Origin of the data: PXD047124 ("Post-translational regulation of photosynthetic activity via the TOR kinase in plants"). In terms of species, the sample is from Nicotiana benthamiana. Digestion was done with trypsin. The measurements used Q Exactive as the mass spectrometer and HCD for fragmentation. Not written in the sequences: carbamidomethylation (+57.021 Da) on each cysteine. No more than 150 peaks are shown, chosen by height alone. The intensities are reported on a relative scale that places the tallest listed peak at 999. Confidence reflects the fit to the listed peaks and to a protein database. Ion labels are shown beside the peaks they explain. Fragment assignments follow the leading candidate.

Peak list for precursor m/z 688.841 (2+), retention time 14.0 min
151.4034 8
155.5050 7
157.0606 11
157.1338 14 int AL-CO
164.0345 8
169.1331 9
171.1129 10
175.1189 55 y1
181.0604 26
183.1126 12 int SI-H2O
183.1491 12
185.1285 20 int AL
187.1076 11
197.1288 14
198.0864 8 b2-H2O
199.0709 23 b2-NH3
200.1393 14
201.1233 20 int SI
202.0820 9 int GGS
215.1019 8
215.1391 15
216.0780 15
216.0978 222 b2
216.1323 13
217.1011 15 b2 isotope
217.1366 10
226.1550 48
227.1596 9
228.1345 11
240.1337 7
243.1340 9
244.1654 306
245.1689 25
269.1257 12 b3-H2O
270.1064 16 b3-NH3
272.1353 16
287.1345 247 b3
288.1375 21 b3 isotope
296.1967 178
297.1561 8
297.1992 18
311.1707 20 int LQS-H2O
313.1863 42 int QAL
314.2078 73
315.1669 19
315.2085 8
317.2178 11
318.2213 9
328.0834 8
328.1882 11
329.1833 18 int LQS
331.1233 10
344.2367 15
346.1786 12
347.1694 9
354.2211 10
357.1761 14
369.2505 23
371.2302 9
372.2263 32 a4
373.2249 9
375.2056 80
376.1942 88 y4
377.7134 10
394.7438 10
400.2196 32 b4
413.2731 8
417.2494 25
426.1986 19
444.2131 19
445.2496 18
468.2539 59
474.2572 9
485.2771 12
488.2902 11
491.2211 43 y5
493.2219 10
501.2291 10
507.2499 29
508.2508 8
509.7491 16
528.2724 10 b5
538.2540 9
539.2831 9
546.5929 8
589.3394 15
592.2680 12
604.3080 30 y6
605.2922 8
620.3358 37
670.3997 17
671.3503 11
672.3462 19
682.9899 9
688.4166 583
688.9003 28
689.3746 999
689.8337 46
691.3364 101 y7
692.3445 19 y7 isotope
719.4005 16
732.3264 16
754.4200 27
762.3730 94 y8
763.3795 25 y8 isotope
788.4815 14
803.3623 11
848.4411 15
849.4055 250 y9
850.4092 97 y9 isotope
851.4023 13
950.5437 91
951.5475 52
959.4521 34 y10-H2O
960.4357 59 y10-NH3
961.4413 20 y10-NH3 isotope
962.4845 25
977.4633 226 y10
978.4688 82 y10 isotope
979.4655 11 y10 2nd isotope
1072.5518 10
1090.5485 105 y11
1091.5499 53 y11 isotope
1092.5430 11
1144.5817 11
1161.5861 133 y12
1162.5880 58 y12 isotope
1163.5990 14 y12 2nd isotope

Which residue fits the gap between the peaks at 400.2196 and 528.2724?
The separation is 128.0528, consistent with glutamine (Q) at residue mass 128.0586.

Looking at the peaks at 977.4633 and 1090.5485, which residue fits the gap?
It works out to 113.0852, which fits leucine or isoleucine (L/I) (residue mass 113.0841).

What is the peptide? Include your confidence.
SQALQSASIDGGSR
Conf.: 99%